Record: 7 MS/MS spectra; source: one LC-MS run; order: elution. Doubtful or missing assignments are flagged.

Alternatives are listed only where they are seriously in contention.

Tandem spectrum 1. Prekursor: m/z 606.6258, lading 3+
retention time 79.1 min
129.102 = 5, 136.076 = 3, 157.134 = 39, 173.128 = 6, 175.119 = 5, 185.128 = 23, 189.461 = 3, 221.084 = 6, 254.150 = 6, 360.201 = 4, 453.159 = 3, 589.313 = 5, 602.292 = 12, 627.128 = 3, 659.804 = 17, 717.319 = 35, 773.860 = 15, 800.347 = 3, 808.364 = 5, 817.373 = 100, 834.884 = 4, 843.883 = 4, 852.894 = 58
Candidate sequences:
1. IASIDDLSFSGTTQGQR + a sodium ion in place of a proton (+21.982 Da) (site open) (very likely)
From protein: Amidase enhancer (lytB, Q02113)
Assignments:
157.134,a2
175.119,y1
185.128,b2
254.150,b3-18
360.201,y3
453.159,internal SIDD(+21.98)
589.313,y5
659.804,y12(2+)
717.319,y13(2+)
773.860,y14(2+)
808.364,y15-18(2+)
817.373,y15(2+)
843.883,y16-18(2+)
852.894,y16(2+)

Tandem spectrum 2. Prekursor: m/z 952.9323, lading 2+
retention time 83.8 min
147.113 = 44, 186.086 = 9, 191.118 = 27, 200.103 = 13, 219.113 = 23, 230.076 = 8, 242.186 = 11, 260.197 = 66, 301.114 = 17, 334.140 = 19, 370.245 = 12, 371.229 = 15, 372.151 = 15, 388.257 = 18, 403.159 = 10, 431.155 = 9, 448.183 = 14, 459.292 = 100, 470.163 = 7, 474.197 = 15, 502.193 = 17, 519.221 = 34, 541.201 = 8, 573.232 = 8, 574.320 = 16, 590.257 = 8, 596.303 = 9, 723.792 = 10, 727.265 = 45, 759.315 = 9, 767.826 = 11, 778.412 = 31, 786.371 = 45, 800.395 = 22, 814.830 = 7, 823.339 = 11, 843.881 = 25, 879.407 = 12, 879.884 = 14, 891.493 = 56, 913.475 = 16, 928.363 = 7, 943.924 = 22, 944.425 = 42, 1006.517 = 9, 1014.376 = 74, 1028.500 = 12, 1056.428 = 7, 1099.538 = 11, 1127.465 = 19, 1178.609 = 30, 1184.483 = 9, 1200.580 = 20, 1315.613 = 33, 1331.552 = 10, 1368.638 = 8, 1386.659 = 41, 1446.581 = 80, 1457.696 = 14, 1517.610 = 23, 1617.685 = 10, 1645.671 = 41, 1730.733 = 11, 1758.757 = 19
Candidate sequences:
1. FADNAADTADIGFDAQLK and a sodium ion in place of a proton (+21.982 Da), position not fixed by the fragments (very likely)
From protein: Flagellin (hag, P02968)
Assignments:
147.113,y1
186.086,internal NA
191.118,a2
200.103,internal AQ
219.113,b2
230.076,internal DN
242.186,y2-18
260.197,y2
301.114,internal ADN
334.140,b3
370.245,y3-18
371.229,y3-17
372.151,internal ADNA
388.257,y3
431.155,b4-17
448.183,b4
459.292,y4
502.193,b5-17
519.221,b5
573.232,b6-17
574.320,y5
590.257,b6
727.265,b7
778.412,y7
786.371,y15(2+)
843.881,y16(2+)
879.407,y17(2+)
891.493,y8
943.924,prec-18(2+)
944.425,prec-17(2+)
1006.517,y9
1014.376,b10
1127.465,b11
1178.609,y11
1184.483,b12
1315.613,y12
1331.552,b13
1368.638,y13-18
1386.659,y13
1446.581,b14
1457.696,y14
1517.610,b15
1617.685,a16
1645.671,b16
1758.757,b17

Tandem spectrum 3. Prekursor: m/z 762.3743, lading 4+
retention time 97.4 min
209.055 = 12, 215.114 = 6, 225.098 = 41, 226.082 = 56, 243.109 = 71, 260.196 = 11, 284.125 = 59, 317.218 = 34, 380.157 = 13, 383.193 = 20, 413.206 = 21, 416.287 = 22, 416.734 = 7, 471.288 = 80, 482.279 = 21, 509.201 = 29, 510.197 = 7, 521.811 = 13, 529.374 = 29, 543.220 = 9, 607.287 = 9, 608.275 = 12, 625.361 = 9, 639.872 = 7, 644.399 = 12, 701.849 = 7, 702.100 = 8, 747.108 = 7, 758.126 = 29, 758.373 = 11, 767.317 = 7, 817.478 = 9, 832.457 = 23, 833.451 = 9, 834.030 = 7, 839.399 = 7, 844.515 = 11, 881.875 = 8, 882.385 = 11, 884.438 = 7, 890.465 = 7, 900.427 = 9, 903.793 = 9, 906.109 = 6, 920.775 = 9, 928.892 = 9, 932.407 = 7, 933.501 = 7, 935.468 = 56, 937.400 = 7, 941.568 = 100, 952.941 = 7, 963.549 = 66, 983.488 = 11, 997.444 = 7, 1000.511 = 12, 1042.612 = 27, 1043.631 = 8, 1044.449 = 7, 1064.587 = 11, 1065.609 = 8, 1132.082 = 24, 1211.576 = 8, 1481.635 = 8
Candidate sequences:
1. QNPGEVC(+57.02)PAKWEEGGETLTPSLDLVGKI plus a sodium ion in place of a proton (+21.982 Da), site not determined (toss-up)
Assignments:
215.114,a2
225.098,b2-18
226.082,b2-17
243.109,b2
260.196,y2
284.125,internal PGE
317.218,y3
380.157,b4-17
383.193,internal PGEV
413.206,internal PSLD
416.287,y4
471.288,y9(2+)
509.201,b5-17
521.811,y10(2+)
529.374,y5
543.220,internal PGEVC(+57.02)
607.287,b6-18
608.275,b6-17
644.399,y6
701.849,y26(4+)
702.100,y26(4+) M+1
758.126,prec-17(4+)
758.373,prec-17(4+) M+1
767.317,b7-18
844.515,y8
882.385,b8
890.465,y17(2+)
935.468,y26(3+)
937.400,b17-18(2+)
941.568,y9
983.488,y18(2+)
1042.612,y10
1044.449,b19-18(2+)

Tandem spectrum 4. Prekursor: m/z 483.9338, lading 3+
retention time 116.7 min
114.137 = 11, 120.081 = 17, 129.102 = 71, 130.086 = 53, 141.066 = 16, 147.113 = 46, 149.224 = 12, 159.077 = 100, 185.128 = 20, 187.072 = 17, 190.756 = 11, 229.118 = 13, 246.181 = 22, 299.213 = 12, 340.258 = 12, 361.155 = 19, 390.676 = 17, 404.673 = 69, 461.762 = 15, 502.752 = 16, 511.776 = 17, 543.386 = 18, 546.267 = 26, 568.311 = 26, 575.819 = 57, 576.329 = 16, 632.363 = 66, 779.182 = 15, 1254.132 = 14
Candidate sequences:
1. DALVEIEVIALVK + a calcium ion in place of two protons (+37.947 Da) (site open) (very likely)
From protein: 2-iminobutanoate/2-iminopropanoate deaminase (ridA, P37552)
Assignments:
129.102,y1-18
130.086,y1-17
147.113,y1
159.077,a2
185.128,internal AL
187.072,b2
229.118,internal VE
246.181,y2
461.762,y8(2+)
543.386,y5
575.819,y10(2+)
632.363,y11(2+)

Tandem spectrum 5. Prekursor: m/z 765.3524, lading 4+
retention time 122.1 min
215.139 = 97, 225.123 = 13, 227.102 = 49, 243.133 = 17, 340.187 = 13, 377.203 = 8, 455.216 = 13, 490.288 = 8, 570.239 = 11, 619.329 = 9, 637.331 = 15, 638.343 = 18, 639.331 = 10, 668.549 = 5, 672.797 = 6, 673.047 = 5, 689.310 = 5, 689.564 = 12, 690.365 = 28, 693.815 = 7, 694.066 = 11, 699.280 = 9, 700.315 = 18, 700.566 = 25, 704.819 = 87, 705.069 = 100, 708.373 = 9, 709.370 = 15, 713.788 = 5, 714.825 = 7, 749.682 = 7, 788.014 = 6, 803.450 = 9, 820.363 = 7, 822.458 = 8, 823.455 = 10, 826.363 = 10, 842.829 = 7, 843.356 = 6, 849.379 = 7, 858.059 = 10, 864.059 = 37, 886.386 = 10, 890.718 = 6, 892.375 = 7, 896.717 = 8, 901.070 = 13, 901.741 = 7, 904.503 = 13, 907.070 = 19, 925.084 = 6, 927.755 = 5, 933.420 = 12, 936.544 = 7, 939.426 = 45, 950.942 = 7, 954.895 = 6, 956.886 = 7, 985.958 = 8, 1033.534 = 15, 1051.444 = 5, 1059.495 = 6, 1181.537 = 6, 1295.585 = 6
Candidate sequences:
1. ELPELDDEFAKDIDEEVETLAELTEK and a potassium ion in place of a proton (+37.956 Da), position not fixed by the fragments (very likely)
From protein: Trigger factor (tig, P80698)
Assignments:
215.139,a2
225.123,b2-18
227.102,internal PE
243.133,b2
340.187,b3
377.203,y3
490.288,y4
570.239,internal PELDD
619.329,y5
690.365,y6
699.280,internal PELDDE
704.819,y24(4+)
705.069,y24(4+) M+1
714.825,y12(2+)
749.682,y19(3+)
788.014,y20(3+)
803.450,y7
820.363,y14-17(2+)
826.363,y21(3+)
864.059,y22(3+)
886.386,y15(2+)
904.503,y8
907.070,y23(3+)
939.426,y24(3+)
954.895,b16-18(2+)
985.958,y17(2+)
1033.534,y9
1059.495,y18(2+)
1181.537,y20(2+)
1295.585,y22(2+)

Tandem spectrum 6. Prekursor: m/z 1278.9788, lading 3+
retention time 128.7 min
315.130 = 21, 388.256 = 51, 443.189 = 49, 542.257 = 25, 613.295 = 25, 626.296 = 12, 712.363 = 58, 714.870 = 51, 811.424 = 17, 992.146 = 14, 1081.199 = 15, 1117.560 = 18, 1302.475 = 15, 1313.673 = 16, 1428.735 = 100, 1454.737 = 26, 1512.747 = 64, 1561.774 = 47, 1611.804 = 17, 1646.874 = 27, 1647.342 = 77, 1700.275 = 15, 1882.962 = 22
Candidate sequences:
1. DAQQVAVVDGLISDFFMDIELVPVDTVREEDGLAK via the M+1 peak (very likely)
Share of listed intensity explained: 62% | Bond coverage: 9 of 34 | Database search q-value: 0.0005 | From protein: Pantothenate synthetase (panC, P52998)
Assignments:
315.130,b3
388.256,y4
443.189,b4
542.257,b5
613.295,b6
712.363,b7
714.870,y13(2+)
811.424,b8
1313.673,y12-18
1428.735,y13
1454.737,y26(2+)
1561.774,y28(2+)

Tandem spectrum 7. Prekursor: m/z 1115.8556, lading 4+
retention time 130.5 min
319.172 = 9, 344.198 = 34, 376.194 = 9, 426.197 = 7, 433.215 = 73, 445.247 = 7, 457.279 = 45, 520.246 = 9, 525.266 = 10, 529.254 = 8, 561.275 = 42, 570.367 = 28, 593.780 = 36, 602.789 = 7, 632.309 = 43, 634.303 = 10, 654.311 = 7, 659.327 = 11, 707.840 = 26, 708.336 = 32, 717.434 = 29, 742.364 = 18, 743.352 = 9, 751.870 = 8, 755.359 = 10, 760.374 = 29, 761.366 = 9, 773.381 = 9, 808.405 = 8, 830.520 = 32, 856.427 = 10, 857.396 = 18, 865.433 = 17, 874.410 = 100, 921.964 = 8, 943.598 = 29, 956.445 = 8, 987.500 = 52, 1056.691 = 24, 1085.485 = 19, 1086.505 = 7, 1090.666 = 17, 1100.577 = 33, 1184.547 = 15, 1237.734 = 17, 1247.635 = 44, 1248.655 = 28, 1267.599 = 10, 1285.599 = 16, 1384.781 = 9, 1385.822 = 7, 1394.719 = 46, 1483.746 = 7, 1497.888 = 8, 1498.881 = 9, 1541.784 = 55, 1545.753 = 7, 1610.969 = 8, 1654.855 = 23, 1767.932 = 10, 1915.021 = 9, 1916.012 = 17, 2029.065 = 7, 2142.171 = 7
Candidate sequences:
1. VEPAQETSGWVTFLTTIIPFVIIFILFFFLLNQAQGGGSR via the M+3 peak (near certain)
Share of listed intensity explained: 67% | Bond coverage: 22 of 39 | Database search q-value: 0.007 | From protein: ATP-dependent zinc metalloprotease FtsH (ftsH, P37476)
Assignments:
319.172,y3
344.198,internal PFV
376.194,y4
426.197,internal EPAQ
433.215,y5
457.279,internal IPFV
525.266,b5
561.275,y6
570.367,internal PFVII
632.309,y7
654.311,b6
717.434,internal PFVIIF
742.364,y8-18
743.352,y8-17
755.359,b7
760.374,y8
857.396,y9-17
874.410,y9
987.500,y10
1085.485,b10
1100.577,y11
1184.547,b11
1247.635,y12
1267.599,b12-18
1285.599,b12
1394.719,y13
1541.784,y14
1545.753,b14
1654.855,y15
1767.932,y16
1915.021,y17
1916.012,y17 M+1

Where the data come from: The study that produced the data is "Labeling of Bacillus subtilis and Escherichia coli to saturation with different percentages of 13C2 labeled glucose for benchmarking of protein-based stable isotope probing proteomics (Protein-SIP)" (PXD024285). The study covers Escherichia coli and Bacillus subtilis subsp. subtilis 6051-HGW. Sample conditions: strain: ATCC 6051; material: cells; medium: Bacillus minimal medium with glucose; treatment: glucose-2-13C labeling; dose: 0% 13C2 glucose (natural abundance). The proteins underwent trypsin digestion. The instrument in this experiment was Q Exactive Plus; ions were fragmented by HCD.